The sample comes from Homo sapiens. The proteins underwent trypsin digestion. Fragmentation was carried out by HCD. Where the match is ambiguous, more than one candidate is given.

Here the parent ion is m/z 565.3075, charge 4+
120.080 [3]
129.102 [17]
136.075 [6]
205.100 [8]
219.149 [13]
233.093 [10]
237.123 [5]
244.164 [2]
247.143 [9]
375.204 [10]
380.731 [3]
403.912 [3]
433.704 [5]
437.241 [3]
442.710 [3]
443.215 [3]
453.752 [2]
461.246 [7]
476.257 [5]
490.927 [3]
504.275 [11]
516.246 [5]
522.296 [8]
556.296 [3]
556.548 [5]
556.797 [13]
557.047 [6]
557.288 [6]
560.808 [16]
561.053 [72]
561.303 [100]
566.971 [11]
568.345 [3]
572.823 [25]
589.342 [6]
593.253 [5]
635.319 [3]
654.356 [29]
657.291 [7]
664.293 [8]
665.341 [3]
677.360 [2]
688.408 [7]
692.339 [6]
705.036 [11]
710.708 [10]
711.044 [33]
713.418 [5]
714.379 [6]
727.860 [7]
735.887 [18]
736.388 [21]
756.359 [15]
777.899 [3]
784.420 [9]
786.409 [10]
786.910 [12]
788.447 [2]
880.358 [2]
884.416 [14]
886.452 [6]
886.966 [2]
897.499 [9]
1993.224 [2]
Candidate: KTEKSLTYYTNLQVKTGQR (prob. 99%)
PTMs: none
Formula: C99H164N28O32
Precursor error: -2.5 ppm
Explained intensity: 55%
Backbone bonds with an ion: 10 of 18
Fragment matches:
136.075 imm. Y
461.246 y4
476.257 b8++
490.927 y12+++
522.296 y9++
557.288 b14+++
560.808 parent-H2O++++
561.053 parent-NH3++++
561.303 parent-NH3++++ iso1
572.823 y10++
589.342 y5
654.356 y11++
665.341 b11++
688.408 y6
710.708 y18+++
735.887 y12++
736.388 y12++ iso1
777.899 y13-NH3++
786.409 y13++
786.910 y13++ iso1
788.447 b7